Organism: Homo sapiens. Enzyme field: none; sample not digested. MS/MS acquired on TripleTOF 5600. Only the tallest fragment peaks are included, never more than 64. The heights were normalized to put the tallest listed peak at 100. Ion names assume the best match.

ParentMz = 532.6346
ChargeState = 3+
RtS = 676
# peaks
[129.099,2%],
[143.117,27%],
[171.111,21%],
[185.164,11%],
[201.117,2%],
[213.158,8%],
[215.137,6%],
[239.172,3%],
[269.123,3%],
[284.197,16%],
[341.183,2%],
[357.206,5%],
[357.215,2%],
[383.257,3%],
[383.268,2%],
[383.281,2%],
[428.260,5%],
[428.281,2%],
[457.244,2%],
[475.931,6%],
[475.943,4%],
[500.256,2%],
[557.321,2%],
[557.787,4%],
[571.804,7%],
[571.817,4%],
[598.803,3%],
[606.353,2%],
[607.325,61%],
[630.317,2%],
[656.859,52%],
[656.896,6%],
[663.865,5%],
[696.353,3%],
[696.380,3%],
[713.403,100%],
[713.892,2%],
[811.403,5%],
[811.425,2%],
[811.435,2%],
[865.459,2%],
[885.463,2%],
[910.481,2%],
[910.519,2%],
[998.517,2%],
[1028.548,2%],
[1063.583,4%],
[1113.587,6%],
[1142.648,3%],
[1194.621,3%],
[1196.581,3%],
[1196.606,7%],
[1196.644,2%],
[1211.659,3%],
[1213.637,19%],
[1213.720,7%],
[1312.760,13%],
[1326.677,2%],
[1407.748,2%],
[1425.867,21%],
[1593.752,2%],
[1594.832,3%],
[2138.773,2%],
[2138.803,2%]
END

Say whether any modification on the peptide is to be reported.
No, there is none to report.

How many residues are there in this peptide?
A total of 15 residues.

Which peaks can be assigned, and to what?
215.14,y2 +PV
428.26,y4 +GR
557.32,y5 +E
713.40,y6 +R
357.21,y6++
1028.55,y9 +TVD
571.80,y10++ +N
1213.64,y11 +A
607.33,y11++
656.86,y12++ +V
475.93,y13+++ +L
171.11,b2 +AV
284.20,b3 +L
383.27,b4 +V
696.38,y6-NH3
811.40,y7-NH3
910.48,y8-NH3
1196.61,y11-NH3
598.80,y11-NH3++
1407.75,y13-H2O
865.46,b9-H2O
143.12,a2
185.16,internal-VL-CO
213.16,internal-VL

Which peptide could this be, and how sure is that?
AVLVANTVDREGRPV
Conf.: confident, 99%